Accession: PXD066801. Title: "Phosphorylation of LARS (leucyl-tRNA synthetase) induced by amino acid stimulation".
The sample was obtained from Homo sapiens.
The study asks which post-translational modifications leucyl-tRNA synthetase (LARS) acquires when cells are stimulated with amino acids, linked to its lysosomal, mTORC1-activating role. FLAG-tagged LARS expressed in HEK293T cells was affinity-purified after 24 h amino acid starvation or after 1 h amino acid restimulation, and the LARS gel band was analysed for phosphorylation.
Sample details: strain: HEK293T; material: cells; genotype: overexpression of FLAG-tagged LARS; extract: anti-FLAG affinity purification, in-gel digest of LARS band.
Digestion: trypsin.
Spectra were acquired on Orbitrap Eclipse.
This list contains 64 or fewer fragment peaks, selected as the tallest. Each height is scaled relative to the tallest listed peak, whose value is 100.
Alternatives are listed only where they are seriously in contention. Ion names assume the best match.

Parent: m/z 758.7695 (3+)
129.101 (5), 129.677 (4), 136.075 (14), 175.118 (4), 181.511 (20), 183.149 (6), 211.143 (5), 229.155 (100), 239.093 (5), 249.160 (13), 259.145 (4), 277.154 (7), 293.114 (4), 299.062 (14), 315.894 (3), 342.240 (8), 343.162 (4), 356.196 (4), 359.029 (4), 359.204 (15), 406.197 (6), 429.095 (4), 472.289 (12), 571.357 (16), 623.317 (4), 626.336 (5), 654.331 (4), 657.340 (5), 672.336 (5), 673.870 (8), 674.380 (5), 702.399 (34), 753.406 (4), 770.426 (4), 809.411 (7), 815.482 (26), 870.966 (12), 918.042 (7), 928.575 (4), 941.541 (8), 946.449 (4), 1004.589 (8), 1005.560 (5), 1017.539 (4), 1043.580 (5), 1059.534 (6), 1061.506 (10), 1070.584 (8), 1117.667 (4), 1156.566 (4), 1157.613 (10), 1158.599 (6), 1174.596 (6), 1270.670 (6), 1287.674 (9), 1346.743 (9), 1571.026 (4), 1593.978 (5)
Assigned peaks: {"175.118": "y1", "359.204": "y3", "472.289": "y4", "571.357": "y5", "702.399": "y6", "815.482": "y7", "928.575": "y8", "1043.580": "y9", "1157.613": "y10", "277.154": "b2", "406.197": "b3", "1004.589": "b8", "1117.667": "b9", "1346.743": "b11", "673.870": "b11++", "259.145": "b2-H2O", "249.160": "a2", "343.162": "internal LND", "136.075": "immonium Y"}
Candidates:
  YLEFKPLLLNDLLMVLSPR: 0.99
Modified residues: none; Precursor error: +0.4 ppm; Bond coverage: 12 of 18; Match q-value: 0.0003; Species: Homo sapiens; Measured neutral mass: 2273.287 Da; Cleavage: one end was not made by the enzyme; Order not fixed by the main ion series: Y1-L2, F4-L8, S17-P18